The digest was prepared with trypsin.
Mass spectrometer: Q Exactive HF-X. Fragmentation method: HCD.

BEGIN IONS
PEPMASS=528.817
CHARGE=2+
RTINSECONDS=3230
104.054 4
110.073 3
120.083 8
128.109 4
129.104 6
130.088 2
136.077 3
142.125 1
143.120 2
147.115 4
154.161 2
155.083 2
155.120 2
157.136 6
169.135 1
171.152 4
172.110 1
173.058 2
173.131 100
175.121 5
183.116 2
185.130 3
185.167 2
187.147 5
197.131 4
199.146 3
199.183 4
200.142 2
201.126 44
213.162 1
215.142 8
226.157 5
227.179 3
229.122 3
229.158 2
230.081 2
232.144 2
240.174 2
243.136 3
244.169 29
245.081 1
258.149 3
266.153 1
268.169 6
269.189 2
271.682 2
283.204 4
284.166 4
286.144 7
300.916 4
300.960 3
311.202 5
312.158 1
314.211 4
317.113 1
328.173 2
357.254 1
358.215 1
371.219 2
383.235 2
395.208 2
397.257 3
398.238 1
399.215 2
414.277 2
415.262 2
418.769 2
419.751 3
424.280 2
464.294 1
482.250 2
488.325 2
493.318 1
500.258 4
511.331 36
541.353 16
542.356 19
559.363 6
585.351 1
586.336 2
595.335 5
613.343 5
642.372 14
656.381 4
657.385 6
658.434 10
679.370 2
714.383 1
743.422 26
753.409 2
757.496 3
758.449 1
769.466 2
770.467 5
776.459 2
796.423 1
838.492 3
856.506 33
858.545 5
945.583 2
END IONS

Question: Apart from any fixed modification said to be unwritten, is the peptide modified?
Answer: No, none.

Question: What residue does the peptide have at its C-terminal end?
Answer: Lysine (K)

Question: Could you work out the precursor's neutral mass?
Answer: Mass (neutral) 1055.619 Da, computed as (m/z − 1.00728) × 2.

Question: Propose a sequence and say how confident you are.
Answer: SILTMPGLPK
Confidence: almost certain, 99%

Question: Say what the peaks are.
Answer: {"y1 +K": 147.115, "y2 +P": 244.169, "y3 +L": 357.254, "y4 +G": 414.277, "y5 +P": 511.331, "y6 +M": 642.372, "y7 +T": 743.422, "y8 +L": 856.506, "b2 +SI": 201.126, "b3 +L": 314.211, "b4 +T": 415.262, "y1-H2O": 129.104, "y1-NH3": 130.088, "y2-H2O": 226.157, "y8-H2O": 838.492, "y8-H2O²⁺": 419.751, "b2-H2O": 183.116, "a2": 173.131, "internal PG": 155.083, "internal LT-CO": 187.147, "internal LT-H2O": 197.131, "internal IL-CO": 199.183, "internal LT": 215.142, "internal IL": 227.179, "internal PGL": 268.169, "M immonium": 104.054}